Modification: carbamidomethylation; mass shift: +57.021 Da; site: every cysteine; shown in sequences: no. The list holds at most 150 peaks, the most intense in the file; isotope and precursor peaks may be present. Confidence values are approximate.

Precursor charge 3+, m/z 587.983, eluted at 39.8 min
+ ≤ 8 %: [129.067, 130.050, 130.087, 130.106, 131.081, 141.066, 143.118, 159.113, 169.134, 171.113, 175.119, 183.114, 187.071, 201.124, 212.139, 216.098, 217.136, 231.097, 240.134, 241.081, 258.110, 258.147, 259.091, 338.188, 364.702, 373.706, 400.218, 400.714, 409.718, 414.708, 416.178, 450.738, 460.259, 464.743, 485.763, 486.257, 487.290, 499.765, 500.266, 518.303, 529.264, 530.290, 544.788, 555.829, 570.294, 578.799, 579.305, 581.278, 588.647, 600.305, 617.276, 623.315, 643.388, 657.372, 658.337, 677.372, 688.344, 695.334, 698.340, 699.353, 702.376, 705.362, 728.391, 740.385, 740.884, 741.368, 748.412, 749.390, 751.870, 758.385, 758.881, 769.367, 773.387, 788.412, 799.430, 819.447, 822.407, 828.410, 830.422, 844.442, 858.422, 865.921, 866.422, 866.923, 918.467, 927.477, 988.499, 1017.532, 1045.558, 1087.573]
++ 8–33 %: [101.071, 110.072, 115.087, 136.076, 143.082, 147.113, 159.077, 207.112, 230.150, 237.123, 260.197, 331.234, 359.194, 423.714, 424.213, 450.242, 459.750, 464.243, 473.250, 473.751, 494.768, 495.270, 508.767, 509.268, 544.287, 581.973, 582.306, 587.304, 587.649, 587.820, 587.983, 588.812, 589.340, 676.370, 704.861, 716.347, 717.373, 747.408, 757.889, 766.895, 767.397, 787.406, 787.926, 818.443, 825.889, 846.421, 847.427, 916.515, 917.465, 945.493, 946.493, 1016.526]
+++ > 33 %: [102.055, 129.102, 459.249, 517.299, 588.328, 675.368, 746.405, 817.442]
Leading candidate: TKEKTEEVAASAGEALK
Confidence in the match: high
PTMs: none | Elemental formula: C74H128N20O29 | Calculated monoisotopic mass: 1760.9156 Da | Bond coverage: 12 of 16 | Neutral mass: 1760.927 Da | Residues the ladder does not order: T1-K2, T5-E6, S11-A12, G13-E14
Fragment matches: y(1) +K = 147.113 | y(2) +L = 260.197 | y(3) +A = 331.234 | y(5) +GE = 517.299 | y(7) +SA = 675.368 | y(7)^2 = 338.188 | y(8) +A = 746.405 | y(8)^2 = 373.706 | y(9) +A = 817.442 | y(10) +V = 916.515 | y(11) +E = 1045.558 | y(14)^2 +KTE = 702.376 | y(15)^2 +E = 766.895 | b(2) +TK = 230.150 | b(3) +E = 359.194 | b(4) +K = 487.290 | b(6) +TE = 717.373 | b(7) +E = 846.421 | b(7)^2 = 423.714 | b(8) +V = 945.493 | b(8)^2 = 473.250 | b(9) +A = 1016.526 | b(9)^2 = 508.767 | b(10) +A = 1087.573 | b(10)^2 = 544.287 | b(12)^2 +SA = 623.315 | b(14)^2 +GE = 716.347 | b(15)^2 +A = 751.870 | y(1)-H2O = 129.102 | y(1)-NH3 = 130.087 | y(7)-NH3 = 658.337 | y(8)-H2O = 728.391 | y(8)-H2O^2 = 364.702 | y(9)-H2O = 799.430 | y(9)-H2O^2 = 400.218 | y(9)-NH3^2 = 400.714 | y(10)-NH3^2 = 450.242 | y(15)-H2O^2 = 757.889 | b(2)-H2O = 212.139 | b(7)-H2O = 828.410 | b(7)-H2O^2 = 414.708 | b(8)-H2O = 927.477 | b(8)-H2O^2 = 464.243 | b(9)-H2O^2 = 499.765 | b(11)-H2O^2 = 578.799 | p-H2O^3 = 581.973 | p^3 = 587.983 | int(AG-CO) = 101.071 | int(AA-CO) = 115.087 | int(AG) = 129.067 | int(AS-CO) = 131.081 | int(AS-H2O) = 141.066 | int(AA) = 143.082 | int(VA-CO) = 143.118 | int(AS) = 159.077 | int(VA) = 171.113 | int(GE) = 187.071 | int(SAG) = 216.098 | int(TE) = 231.097 | int(KE-H2O) = 240.134 | int(EE-H2O) = 241.081 | int(AGE) = 258.110 | int(KE) = 258.147 | int(EE) = 259.091 | imm(E) = 102.055 | y(1)-H2O M+1 = 130.106 | b(7)^2 M+1 = 424.213 | b(8)-H2O^2 M+1 = 464.743 | b(8)^2 M+1 = 473.751 | b(9)-H2O^2 M+1 = 500.266 | b(9)^2 M+1 = 509.268 | y(5) M+1 = 518.303 | b(10)^2 M+1 = 544.788 | b(11)-H2O^2 M+1 = 579.305 | p-H2O^3 M+1 = 582.306 | y(7) M+1 = 676.370 | y(7) M+2 = 677.372 | y(8) M+1 = 747.408 | y(8) M+2 = 748.412 | y(15)-H2O^2 M+1 = 758.385 | y(15)-H2O^2 M+2 = 758.881 | y(15)^2 M+1 = 767.397 | y(9) M+1 = 818.443 | y(9) M+2 = 819.447 | b(7) M+1 = 847.427 | b(8) M+1 = 946.493 | b(9) M+1 = 1017.532

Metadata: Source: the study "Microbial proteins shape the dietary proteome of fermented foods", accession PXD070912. Bead-beating lysis in 5% SDS, S-Trap digestion with trypsin, 1 µg peptides on 75 cm PepMap C18 nanoLC, 140 min gradient, Orbitrap Exploris 480 DDA top-15. Recorded for this sample: material: tempeh; extract: SDS lysate, S-Trap tryptic peptides. Digestion: trypsin. The instrument was Orbitrap Exploris 480, and the fragmentation method was HCD.